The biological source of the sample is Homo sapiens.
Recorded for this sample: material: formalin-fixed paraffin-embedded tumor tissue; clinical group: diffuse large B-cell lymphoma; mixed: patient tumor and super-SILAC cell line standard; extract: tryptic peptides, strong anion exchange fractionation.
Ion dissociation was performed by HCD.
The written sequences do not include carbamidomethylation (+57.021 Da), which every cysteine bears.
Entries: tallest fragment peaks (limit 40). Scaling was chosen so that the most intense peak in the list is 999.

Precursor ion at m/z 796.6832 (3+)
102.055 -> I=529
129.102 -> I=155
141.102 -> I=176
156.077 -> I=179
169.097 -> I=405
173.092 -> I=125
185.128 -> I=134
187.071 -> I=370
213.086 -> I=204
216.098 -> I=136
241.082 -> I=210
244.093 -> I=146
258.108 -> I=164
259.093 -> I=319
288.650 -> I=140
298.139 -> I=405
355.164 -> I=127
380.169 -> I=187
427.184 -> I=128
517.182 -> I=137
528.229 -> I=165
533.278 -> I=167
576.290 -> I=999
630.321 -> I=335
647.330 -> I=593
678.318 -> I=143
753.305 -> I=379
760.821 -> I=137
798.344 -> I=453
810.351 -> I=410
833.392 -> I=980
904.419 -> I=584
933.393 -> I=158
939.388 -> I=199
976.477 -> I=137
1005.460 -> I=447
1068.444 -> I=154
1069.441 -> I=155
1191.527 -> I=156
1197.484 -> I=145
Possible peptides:
1. PAEETGPQEEEGETAGEAPVSHH (99%)
Mods: none; Monoisotopic mass: 2387.0149 Da; Mass error: +5.4 ppm; Bonds covered: 15 of 22; Precursor neutral mass: 2387.028 Da; Order taken from the database: P1-A2, G6-Q8, G12-E13, G16-E17, P19-V20, S21-H22
Labelled peaks: 102.055 is E immonium, 141.102 is a2, 156.077 is y1, 169.097 is b2, 173.092 is internal-TA, 187.071 is internal-EG, 241.082 is internal-EE-18, 258.108 is internal-QE, 259.093 is internal-EE, 288.650 is y5^2+, 298.139 is b3, 380.169 is y3, 427.184 is b4, 528.229 is b5, 576.290 is y5, 647.330 is y6, 810.351 is b8, 833.392 is y8, 904.419 is y9, 939.388 is b9, 1005.460 is y10, 1068.444 is b10, 1069.441 is b10 13C, 1191.527 is y12, 1197.484 is b11